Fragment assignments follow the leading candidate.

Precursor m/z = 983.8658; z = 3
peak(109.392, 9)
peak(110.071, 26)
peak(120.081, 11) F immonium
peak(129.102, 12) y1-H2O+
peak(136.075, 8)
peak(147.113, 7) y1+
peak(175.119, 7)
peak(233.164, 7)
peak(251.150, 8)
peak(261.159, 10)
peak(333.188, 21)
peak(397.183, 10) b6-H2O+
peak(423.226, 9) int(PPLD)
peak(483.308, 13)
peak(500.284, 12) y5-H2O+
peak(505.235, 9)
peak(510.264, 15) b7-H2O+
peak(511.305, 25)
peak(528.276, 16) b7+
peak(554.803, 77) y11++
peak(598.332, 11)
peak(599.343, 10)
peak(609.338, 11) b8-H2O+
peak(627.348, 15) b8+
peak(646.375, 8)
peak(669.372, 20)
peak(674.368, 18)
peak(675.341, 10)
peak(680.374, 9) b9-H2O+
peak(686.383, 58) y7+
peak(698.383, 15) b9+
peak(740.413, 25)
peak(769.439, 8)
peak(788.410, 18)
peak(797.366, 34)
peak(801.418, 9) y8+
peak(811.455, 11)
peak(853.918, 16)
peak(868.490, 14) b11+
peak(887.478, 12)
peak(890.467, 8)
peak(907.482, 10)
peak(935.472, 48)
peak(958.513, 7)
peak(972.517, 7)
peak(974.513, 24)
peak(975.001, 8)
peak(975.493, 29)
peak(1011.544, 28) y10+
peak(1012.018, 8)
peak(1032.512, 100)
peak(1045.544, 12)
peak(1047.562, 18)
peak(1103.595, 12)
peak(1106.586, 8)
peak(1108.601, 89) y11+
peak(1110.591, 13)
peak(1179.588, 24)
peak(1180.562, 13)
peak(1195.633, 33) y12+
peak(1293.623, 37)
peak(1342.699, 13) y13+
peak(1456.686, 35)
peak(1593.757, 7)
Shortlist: {"SGVGGGLVAVAPGKLAMAAFSPPLDPAGNTVK": "strong"}
Modified residues: none; Elemental formula: C132H217N35O39S; Monoisotopic mass: 2948.5794 Da; Explained intensity: 38%; Bond coverage: 11 of 31; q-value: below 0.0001; Organism: Akkermansia muciniphila; Measured neutral mass: 2948.576 Da
Likely also present: FILHYNFPPFSVGDTGR [z=2] - y1+ 175.119, b2+ 261.159, y3+ 333.188, y5+ 505.235, b4+ 511.305, b5+ 674.368, b6+ 788.410, b7+ 935.472, y10+ 1032.512, y12+ 1293.623, y13+ 1456.686

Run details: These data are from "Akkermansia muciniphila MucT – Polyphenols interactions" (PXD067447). This one is from Akkermansia muciniphila ATCC BAA-835. Proteins were proteolysed with trypsin. Acquisition: HCD on Orbitrap Exploris 480.